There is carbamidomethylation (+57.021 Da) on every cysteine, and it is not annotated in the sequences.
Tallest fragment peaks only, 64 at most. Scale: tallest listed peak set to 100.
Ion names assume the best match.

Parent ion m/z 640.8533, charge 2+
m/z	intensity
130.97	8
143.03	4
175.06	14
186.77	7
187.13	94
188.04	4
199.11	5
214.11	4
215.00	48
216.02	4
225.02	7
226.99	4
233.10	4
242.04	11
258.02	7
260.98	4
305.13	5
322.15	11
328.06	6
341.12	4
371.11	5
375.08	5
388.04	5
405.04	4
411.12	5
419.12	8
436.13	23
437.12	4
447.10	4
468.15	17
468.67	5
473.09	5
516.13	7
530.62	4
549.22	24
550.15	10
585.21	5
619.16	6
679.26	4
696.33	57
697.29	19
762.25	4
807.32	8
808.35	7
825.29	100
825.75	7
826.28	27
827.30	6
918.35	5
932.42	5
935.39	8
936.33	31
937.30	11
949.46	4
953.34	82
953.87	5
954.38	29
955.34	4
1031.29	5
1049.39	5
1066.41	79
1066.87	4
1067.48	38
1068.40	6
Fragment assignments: 175.06 is y1 | 322.15 is y2 | 436.13 is y3 | 549.22 is y4 | 696.33 is y5 | 825.29 is y6 | 953.34 is y7 | 1066.41 is y8 | 215.00 is b2 | 328.06 is b3 | 585.21 is b5 | 305.13 is y2-NH3 | 419.12 is y3-NH3 | 679.26 is y5-NH3 | 807.32 is y6-H2O | 935.39 is y7-H2O | 936.33 is y7-NH3 | 468.15 is y7-H2O++ | 1049.39 is y8-NH3 | 187.13 is a2 | 437.12 is y3 iso1 | 550.15 is y4 iso1 | 697.29 is y5 iso1 | 937.30 is y7-NH3 iso1
ID: TLLQEFLNFR
Probability: 0.99
Not ruled out: none close
Mods: none; Elemental formula: C60H93N15O16; Share of listed intensity explained: 70%; Taxon: Trichodesmium erythraeum; Observed mass: 1279.692 Da; Stretches of unproven order: T1-L2

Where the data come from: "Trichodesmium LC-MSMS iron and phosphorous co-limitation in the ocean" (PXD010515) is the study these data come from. The sample was taken from Trichodesmium erythraeum IMS101. The protease here was trypsin. The peptides were measured on Orbitrap Fusion. Fragments were measured at unit resolution, so match them within 0.5 m/z.